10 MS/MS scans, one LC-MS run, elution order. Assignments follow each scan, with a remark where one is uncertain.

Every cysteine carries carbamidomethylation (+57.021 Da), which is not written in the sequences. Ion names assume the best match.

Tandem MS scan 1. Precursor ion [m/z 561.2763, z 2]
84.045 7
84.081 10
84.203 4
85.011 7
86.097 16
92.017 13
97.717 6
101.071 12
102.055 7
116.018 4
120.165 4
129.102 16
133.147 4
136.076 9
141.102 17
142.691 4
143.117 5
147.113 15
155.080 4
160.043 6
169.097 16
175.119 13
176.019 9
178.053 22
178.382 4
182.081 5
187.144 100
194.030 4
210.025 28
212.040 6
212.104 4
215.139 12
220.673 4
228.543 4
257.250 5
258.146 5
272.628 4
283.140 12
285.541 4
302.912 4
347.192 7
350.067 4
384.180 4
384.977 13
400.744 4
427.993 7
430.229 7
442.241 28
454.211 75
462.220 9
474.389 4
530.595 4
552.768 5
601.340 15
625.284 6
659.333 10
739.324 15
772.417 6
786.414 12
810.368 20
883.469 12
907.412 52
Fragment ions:
147.113  y1+ +K
347.192  y3+ +AE
462.220  y4+ +D
625.284  y5+ +Y
739.324  y6+ +N
810.368  y7+ +A
907.412  y8+ +P
454.211  y8++
215.139  b2+ +TI
129.102  y1-H2O+
258.146  y2-H2O+
187.144  a2+
552.768  precursor-NH3++
141.102  internal PA-CO
169.097  internal PA
283.140  internal PAN
84.045  immonium E-H2O
84.081  immonium K-NH3
86.097  immonium L/I
102.055  immonium E
136.076  immonium Y
Sequence: TIPANYDAEK
Confidence in the match: 99%

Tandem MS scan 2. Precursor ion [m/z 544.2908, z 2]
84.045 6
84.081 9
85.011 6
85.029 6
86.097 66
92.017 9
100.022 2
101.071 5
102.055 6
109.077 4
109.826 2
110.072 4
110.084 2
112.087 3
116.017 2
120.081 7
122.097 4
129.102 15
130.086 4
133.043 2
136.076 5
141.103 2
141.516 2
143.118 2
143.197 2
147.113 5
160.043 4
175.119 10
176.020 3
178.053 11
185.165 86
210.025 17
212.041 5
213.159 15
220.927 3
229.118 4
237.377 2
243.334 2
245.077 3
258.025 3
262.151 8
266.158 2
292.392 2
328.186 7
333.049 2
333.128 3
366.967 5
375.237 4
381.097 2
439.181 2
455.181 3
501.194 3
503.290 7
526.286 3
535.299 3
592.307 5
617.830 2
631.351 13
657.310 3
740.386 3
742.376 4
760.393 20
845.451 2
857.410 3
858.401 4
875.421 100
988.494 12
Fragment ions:
175.119  y1+ +R
262.151  y2+ +S
375.237  y3+ +I
503.290  y4+ +Q
631.351  y5+ +Q
760.393  y6+ +E
875.421  y7+ +D
988.494  y8+ +I
213.159  b2+ +VI
328.186  b3+ +D
742.376  y6-H2O+
857.410  y7-H2O+
858.401  y7-NH3+
185.165  a2+
229.118  internal ID
245.077  internal DE
501.194  internal DEQQ
84.045  immonium E-H2O
86.097  immonium L/I
101.071  immonium Q
102.055  immonium E
112.087  immonium R-NH3
Sequence: VIDEQQISR
Confidence in the match: 99%

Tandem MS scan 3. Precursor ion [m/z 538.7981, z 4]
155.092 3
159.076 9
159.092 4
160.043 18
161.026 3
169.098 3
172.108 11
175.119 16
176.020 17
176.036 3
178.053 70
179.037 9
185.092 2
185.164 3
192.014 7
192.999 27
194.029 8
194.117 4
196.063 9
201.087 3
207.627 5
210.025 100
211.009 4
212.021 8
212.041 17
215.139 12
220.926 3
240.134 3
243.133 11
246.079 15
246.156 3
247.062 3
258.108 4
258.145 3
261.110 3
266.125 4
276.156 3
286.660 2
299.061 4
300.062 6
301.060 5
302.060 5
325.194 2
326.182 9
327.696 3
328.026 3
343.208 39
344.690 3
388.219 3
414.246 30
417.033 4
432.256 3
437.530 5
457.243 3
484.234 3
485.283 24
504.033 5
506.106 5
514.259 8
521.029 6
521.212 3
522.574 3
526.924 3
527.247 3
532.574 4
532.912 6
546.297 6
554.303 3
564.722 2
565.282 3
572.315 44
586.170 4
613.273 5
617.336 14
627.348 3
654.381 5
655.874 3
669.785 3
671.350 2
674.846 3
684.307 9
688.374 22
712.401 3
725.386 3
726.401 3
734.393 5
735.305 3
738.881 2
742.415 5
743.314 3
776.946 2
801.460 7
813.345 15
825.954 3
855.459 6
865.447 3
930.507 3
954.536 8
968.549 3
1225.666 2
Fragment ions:
175.119  y1+ +R
246.156  y2+ +A
343.208  y3+ +P
172.108  y3++
414.246  y4+ +A
207.627  y4++
485.283  y5+ +A
572.315  y6+ +S
286.660  y6++
742.415  y8+ +GI
243.133  b2+ +IE
855.459  b7+
954.536  b8+ +V
734.393  b13++
326.182  y3-NH3+
554.303  y6-H2O+
725.386  y8-NH3+
215.139  a2+
240.134  internal AAP
258.108  internal EAG
258.145  internal GIS
457.243  internal KQEA
Sequence: IEEQNKIVKQEAGISAAPAR
Confidence in the match: 99%

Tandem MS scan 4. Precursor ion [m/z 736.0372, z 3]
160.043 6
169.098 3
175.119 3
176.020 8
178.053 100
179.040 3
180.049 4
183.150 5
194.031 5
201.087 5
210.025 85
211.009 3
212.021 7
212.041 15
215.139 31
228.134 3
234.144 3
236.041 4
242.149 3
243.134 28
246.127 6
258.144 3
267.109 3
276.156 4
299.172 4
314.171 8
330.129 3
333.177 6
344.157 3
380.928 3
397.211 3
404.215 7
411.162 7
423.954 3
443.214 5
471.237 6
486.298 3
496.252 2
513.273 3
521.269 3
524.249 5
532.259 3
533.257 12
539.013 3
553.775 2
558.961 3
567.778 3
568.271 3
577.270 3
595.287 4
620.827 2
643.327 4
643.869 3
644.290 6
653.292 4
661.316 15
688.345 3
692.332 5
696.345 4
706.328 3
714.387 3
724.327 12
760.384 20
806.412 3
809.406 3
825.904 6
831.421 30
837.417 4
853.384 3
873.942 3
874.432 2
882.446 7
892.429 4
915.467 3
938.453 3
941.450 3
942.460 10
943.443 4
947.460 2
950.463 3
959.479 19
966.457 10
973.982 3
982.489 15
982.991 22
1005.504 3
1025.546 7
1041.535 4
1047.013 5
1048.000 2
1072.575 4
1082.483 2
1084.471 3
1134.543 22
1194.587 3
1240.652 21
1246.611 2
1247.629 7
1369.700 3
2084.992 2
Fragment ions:
276.156  y2+ +EK
333.177  y3+ +G
404.215  y4+ +A
533.257  y5+ +E
661.316  y6+ +Q
760.384  y7+ +V
831.421  y8+ +A
959.479  y9+ +Q
1072.575  y10+ +I
1240.652  y12+ +PA
620.827  y12++
1369.700  y13+ +E
825.904  y16++ +GSH
882.446  y17++ +L
982.489  y19++ +AE
1047.013  y20++ +E
243.134  b2+ +LE
314.171  b3+ +A
443.214  b4+ +E
837.417  b8+
966.457  b9+ +E
532.259  b10++ +P
1134.543  b11+ +A
567.778  b11++
1247.629  b12+ +I
688.345  b13++ +Q
258.144  y2-H2O+
644.290  y6-NH3+
942.460  y9-NH3+
471.237  y9-H2O++
873.942  y17-NH3++
938.453  y18-NH3++
973.982  y19-NH3++
215.139  a2+
169.098  internal PA
201.087  internal EA
228.134  internal VQ
242.149  internal IQ
267.109  internal HE
299.172  internal QAV
330.129  internal EAE
411.162  internal GSHE
982.991  y19++ 13C
Sequence: LEAELGSHEPAIQAVQEAGEK
Confidence in the match: 99%

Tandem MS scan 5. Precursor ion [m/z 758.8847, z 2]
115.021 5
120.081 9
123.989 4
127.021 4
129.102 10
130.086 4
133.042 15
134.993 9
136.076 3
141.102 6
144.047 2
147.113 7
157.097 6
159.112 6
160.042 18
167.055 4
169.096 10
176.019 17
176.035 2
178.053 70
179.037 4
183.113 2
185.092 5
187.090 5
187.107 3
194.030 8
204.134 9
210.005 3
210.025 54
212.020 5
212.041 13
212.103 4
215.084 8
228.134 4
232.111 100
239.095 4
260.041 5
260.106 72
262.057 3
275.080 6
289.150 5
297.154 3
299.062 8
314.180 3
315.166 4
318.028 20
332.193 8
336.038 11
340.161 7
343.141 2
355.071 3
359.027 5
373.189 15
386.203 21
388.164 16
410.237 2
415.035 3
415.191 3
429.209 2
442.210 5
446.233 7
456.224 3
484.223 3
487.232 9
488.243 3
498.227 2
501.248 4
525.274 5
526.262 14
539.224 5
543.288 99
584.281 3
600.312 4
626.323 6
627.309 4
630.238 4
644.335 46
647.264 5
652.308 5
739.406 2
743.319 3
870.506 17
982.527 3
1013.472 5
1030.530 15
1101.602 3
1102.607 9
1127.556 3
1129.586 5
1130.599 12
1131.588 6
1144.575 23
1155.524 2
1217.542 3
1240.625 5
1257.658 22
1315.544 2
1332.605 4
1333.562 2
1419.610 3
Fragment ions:
147.113  y1+ +K
204.134  y2+ +G
332.193  y3+ +Q
446.233  y4+ +N
543.288  y5+ +P
644.335  y6+ +T
870.506  y8+ +LL
1030.530  y9+ +C
1144.575  y10+ +N
1257.658  y11+ +L
260.106  b2+ +CV
373.189  b3+ +L
487.232  b4+ +N
647.264  b5+ +C
129.102  y1-H2O+
130.086  y1-NH3+
187.107  y2-NH3+
314.180  y3-H2O+
315.166  y3-NH3+
429.209  y4-NH3+
526.262  y5-NH3+
626.323  y6-H2O+
627.309  y6-NH3+
739.406  y7-H2O+
1127.556  y10-NH3+
1240.625  y11-NH3+
630.238  b5-NH3+
743.319  b6-NH3+
133.042  a1+
232.111  a2+
212.103  internal PN
228.134  internal LN
275.080  internal NC
340.161  internal PNQ
388.164  internal LNC
501.248  internal LNCL
Sequence: CVLNCLLTPNQGK
Confidence in the match: 99%

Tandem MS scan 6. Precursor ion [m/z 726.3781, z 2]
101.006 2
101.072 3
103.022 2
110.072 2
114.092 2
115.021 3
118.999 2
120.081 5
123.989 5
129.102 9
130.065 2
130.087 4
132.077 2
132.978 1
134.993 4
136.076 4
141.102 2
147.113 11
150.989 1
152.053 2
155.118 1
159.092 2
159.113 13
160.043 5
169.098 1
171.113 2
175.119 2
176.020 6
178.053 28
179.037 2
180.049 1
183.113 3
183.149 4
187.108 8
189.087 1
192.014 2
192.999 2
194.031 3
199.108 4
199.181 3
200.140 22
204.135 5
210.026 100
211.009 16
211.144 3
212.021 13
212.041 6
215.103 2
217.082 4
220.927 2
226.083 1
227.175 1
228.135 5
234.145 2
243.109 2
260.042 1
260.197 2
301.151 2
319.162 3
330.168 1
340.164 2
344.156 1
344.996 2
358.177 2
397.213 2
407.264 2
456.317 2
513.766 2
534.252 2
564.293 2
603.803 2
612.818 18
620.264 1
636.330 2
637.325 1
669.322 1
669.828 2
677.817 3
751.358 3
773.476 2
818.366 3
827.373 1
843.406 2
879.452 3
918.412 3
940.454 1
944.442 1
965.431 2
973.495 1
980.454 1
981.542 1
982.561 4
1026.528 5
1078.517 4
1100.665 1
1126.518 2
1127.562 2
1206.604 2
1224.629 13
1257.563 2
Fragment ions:
147.113  y1+ +K
260.197  y2+ +I
407.264  y3+ +F
636.330  y5+ +ND
751.358  y6+ +D
879.452  y7+ +K
1026.528  y8+ +F
513.766  y8++
1127.562  y9+ +T
564.293  y9++
1224.629  y10+ +P
612.818  y10++
228.135  b2+ +NL
129.102  y1-H2O+
130.087  y1-NH3+
1206.604  y10-H2O+
603.803  y10-H2O++
200.140  a2+
120.081  immonium F
Sequence: NLPTFKDNDFIK
Confidence in the match: 99%
Likely interfering peptide: VPMADITDICYR, charge 2, m/z 727.35; its peaks: y1+ 175.119, y6+ 827.373, y7+ 940.454, y9+ 1126.518, y10+ 1257.563

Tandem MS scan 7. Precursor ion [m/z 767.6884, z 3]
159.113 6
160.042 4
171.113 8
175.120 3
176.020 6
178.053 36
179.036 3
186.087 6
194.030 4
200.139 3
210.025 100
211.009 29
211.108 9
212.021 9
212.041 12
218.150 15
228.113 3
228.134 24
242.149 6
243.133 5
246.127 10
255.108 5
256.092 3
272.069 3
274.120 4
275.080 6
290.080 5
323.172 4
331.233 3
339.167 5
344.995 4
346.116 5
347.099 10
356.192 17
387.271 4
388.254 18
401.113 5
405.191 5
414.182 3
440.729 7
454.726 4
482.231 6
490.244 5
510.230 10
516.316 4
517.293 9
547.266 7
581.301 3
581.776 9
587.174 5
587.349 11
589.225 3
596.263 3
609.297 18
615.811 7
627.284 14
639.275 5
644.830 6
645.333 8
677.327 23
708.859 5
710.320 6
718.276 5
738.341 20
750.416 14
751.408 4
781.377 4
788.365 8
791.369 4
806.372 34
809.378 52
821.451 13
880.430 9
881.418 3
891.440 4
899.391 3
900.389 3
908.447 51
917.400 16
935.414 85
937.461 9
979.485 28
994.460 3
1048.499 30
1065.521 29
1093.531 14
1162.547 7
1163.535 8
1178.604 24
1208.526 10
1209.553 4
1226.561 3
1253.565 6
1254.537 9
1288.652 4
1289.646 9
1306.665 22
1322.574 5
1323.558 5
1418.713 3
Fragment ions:
218.150  y2+ +AK
331.233  y3+ +L
388.254  y4+ +G
517.293  y5+ +E
677.327  y6+ +C
339.167  y6++
806.372  y7+ +E
935.414  y8+ +E
1048.499  y9+ +I
1208.526  y10+ +C
1322.574  y11+ +N
171.113  b2+ +VA
510.230  b5+ +DSH
609.297  b6+ +V
738.341  b7+ +E
809.378  b8+ +A
405.191  b8++
908.447  b9+ +V
454.726  b9++
979.485  b10+ +A
490.244  b10++
1093.531  b11+ +N
547.266  b11++
1253.565  b12+ +C
627.284  b12++
200.139  y2-H2O+
788.365  y7-H2O+
917.400  y8-H2O+
791.369  b8-H2O+
482.231  a5+
581.301  a6+
186.087  internal AN
242.149  internal AVA
243.133  internal IE
246.127  internal CI-CO
272.069  internal EC-H2O
274.120  internal CI
275.080  internal NC
290.080  internal EC
346.116  internal ANC
347.099  internal CEG
356.192  internal AVAN
Sequence: VADSHVEAVANCIEECEGLAK
Confidence in the match: 99%

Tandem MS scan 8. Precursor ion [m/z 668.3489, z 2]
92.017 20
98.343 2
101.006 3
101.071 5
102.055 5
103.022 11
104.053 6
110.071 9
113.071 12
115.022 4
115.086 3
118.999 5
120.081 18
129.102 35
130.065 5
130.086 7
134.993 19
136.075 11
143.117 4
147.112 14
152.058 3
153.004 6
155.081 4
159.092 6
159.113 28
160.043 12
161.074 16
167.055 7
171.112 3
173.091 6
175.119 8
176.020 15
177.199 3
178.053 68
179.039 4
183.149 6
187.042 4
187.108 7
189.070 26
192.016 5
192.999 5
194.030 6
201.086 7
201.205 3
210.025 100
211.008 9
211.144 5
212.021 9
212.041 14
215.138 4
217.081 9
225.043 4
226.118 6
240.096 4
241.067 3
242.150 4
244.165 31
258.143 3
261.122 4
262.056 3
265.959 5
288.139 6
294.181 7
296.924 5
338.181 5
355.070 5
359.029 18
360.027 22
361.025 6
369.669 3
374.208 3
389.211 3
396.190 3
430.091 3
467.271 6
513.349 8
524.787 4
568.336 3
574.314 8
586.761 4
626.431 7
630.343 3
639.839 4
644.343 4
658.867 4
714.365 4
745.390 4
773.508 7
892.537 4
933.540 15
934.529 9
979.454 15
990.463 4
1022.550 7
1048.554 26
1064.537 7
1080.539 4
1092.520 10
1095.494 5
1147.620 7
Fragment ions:
147.112  y1+ +K
244.165  y2+ +P
513.349  y4+ +RI
626.431  y5+ +I
773.508  y6+ +F
933.540  y7+ +C
467.271  y7++
1048.554  y8+ +D
524.787  y8++
1147.620  y9+ +V
574.314  y9++
639.839  y10++ +M
189.070  b2+ +GM
288.139  b3+ +V
979.454  b8+
1092.520  b9+ +I
129.102  y1-H2O+
130.086  y1-NH3+
161.074  a2+
1064.537  a9+
104.053  immonium M
120.081  immonium F
Sequence: GMVDCFIRIPK
Confidence in the match: 99%

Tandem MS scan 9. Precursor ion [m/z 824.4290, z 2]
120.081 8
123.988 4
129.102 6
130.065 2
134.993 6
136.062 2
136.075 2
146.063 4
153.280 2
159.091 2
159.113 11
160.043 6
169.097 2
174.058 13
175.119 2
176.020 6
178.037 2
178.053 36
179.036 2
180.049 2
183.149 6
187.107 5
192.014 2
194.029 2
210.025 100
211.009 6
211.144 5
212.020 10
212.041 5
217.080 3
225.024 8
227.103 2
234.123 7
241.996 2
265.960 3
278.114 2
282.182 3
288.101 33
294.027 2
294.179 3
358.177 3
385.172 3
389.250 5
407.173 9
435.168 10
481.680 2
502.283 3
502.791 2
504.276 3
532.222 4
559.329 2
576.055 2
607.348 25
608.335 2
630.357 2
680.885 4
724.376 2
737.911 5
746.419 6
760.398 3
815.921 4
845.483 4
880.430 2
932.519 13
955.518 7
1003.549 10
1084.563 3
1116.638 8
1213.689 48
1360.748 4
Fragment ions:
175.119  y1+ +R
389.250  y3+ +TL
504.276  y4+ +D
746.419  y6+ +NK
845.483  y7+ +V
932.519  y8+ +S
1003.549  y9+ +A
502.283  y9++
1116.638  y10+ +L
1213.689  y11+ +P
607.348  y11++
1360.748  y12+ +F
680.885  y12++
737.911  y13++ +N
174.058  b1+ +[+42.0106]-M
288.101  b2+ +N
435.168  b3+ +F
532.222  b4+ +P
146.063  a1+
407.173  a3+
815.921  precursor-NH3++
159.113  internal SV-CO
169.097  internal SV-H2O
183.149  internal PL-CO
187.107  internal SV
211.144  internal PL
217.080  internal DT
282.182  internal PLA
120.081  immonium F
Sequence: [+42.0106]-MNFPLASVNKDTLR
Confidence in the match: 99%

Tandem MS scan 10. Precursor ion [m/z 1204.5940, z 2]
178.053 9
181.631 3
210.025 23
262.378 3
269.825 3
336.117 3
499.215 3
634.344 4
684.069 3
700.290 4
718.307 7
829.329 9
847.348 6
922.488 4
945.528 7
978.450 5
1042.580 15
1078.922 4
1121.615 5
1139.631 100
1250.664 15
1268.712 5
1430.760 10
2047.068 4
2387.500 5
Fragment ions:
634.344  y6+
945.528  y9+ +PTL
1042.580  y10+ +P
1139.631  y11+ +P
1430.760  y13+ +YQ
978.450  b9+
1121.615  y11-H2O+
1250.664  y12-NH3+
718.307  b7-H2O+
847.348  b8-H2O+
Sequence: EIGYDGTELYQPPPTLSESLAK
Confidence in the match: 60%

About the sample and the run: The sample analysed here came from Drosophila melanogaster. The sample: material: whole adult flies; extract: anti-GFP immunoprecipitate. The proteins were cleaved with trypsin. Instrument = Q Exactive.